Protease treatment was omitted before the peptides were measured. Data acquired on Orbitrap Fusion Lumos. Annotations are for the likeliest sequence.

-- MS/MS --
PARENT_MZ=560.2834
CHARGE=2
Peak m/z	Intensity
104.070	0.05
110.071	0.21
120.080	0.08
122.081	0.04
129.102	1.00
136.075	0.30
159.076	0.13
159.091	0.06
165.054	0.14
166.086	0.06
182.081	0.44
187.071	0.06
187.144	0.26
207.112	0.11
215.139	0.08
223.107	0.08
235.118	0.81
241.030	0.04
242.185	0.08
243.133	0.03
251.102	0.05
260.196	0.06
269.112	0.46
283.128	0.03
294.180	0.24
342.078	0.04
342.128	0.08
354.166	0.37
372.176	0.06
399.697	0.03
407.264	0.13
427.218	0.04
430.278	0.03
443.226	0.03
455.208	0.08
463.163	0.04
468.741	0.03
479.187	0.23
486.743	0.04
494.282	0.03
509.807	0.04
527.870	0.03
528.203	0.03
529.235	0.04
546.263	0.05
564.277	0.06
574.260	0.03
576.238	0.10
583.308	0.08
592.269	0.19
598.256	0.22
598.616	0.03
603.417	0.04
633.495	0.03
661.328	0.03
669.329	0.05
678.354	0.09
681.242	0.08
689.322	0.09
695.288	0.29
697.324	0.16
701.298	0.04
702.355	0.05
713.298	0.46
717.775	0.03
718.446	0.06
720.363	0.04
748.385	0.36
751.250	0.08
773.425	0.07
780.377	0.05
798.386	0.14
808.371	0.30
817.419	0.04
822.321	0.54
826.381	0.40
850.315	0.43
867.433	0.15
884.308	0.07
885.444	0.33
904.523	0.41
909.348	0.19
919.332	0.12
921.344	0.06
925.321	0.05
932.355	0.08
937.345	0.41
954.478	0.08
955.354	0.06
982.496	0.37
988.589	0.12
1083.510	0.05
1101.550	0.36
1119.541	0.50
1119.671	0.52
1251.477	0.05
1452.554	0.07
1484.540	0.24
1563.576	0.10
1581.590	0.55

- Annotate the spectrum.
  110.071 [immonium H] | 120.080 [immonium F] | 166.086 [y1] | 235.118 [b2] | 294.180 [y2] | 342.128 [int. PED] | 354.166 [b3-H2O] | 372.176 [b3] | 407.264 [y3] | 443.226 [y7^2] | 468.741 [b8-H2O^2] | 479.187 [int. HPED] | 576.238 [int. PHPED] | 583.308 [int. PEDIK] | 689.322 [int. PHPEDI] | 695.288 [b6-H2O] | 713.298 [b6] | 748.385 [y6] | 798.386 [a7] | 808.371 [b7-H2O] | 826.381 [b7] | 867.433 [y7-H2O] | 885.444 [y7] | 954.478 [b8] | 982.496 [y8]

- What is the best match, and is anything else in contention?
  #1 HPHPEDIKF [99%]

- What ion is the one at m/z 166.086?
  That peak, m/z 166.086, is y1: the last residue (F), charge 1+.